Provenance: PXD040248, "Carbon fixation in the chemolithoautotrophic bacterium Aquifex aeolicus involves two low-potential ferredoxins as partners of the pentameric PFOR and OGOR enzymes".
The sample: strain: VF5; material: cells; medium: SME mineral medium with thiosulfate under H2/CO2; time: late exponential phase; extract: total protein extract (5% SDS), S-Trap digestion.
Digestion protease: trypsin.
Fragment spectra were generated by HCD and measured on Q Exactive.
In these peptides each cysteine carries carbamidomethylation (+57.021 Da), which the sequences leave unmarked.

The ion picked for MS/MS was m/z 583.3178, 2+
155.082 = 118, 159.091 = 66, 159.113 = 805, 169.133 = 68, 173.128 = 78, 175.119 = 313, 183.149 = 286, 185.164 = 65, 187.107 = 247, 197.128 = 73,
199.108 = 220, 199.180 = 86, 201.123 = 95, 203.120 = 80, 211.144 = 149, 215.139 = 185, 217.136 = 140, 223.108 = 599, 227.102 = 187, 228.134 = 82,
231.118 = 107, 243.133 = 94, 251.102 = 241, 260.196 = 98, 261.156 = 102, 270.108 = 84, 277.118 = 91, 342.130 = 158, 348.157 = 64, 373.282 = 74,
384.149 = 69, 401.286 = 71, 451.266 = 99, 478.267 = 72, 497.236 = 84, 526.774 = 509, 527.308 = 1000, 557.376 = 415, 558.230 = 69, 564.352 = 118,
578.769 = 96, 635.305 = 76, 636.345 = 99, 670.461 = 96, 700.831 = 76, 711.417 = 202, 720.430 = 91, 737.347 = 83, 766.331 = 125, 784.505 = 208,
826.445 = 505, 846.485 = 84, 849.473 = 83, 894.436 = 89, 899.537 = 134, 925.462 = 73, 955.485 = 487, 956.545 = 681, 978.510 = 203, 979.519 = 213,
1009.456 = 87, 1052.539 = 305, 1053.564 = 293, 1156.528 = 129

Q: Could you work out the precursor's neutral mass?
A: Taking the proton mass 1.00728 off the m/z and then multiplying by 2 gives 1164.621 Da.

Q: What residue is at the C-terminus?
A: R (arginine).

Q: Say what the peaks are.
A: y1 (175.119), a2 (183.149), b2 (211.144), int(PED) (342.130), y3 (451.266), y8 2+ (526.774), y4 (564.352), y5 (711.417), y6 (826.445), y7 (955.485), y8 (1052.539)

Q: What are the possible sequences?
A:
#1 IPEDFLIYR | 99%